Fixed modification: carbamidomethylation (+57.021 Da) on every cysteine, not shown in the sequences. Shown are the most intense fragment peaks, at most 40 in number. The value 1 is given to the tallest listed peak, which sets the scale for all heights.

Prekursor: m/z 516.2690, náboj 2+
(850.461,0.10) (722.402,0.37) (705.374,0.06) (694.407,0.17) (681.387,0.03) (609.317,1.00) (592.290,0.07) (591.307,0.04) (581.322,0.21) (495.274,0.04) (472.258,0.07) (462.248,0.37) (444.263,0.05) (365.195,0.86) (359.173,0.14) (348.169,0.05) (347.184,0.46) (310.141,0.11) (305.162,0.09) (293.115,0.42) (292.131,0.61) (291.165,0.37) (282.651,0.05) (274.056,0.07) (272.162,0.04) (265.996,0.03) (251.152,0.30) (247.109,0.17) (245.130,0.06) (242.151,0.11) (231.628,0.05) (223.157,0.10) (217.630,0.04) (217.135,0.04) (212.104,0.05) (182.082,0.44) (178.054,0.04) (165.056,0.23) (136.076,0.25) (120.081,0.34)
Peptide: HLNPFIQY, 0.99
Modifications: none
Molecular formula: C50H70N12O12
Theoretical neutral mass: 1030.5236 Da
Precursor error: -0.2 ppm
Share of listed intensity explained: 86%
Bond coverage: 6 of 7
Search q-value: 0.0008
Protein: DNA-directed RNA polymerase subunit alpha (rpoA, Q1Q168)
Position in protein: 225-232
Residues the ladder does not order: H1-L2
Peak assignments:
ion	m/z
Imm-F	120.081
Imm-Y	136.076
y1	182.082
NP internal	212.104
PF-CO internal	217.135
a2	223.157
b4++	231.628
IQ internal	242.151
PF internal	245.130
b2	251.152
y2-H2O	292.131
y2-NH3	293.115
b5++	305.162
y2	310.141
b3-H2O	347.184
b3-NH3	348.169
NPF internal	359.173
b3	365.195
b4	462.248
LNPF internal	472.258
a5	581.322
b5-H2O	591.307
b5-NH3	592.290
b5	609.317
a6	694.407
b6-NH3	705.374
b6	722.402
b7	850.461

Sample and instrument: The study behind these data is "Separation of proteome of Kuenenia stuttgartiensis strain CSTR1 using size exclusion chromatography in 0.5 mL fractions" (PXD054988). Species sampled: Candidatus Kuenenia stuttgartensis. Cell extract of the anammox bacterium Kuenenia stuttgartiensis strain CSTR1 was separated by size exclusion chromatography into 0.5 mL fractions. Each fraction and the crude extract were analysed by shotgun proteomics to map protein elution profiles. Sample conditions: run type: fraction series; strain: CSTR1; material: cell extract; extract: size exclusion fraction F4 (0.5 mL); fraction: F4. Enzymatic digestion was performed using trypsin. The mass spectrometer used was Orbitrap Fusion, with HCD as the fragmentation method.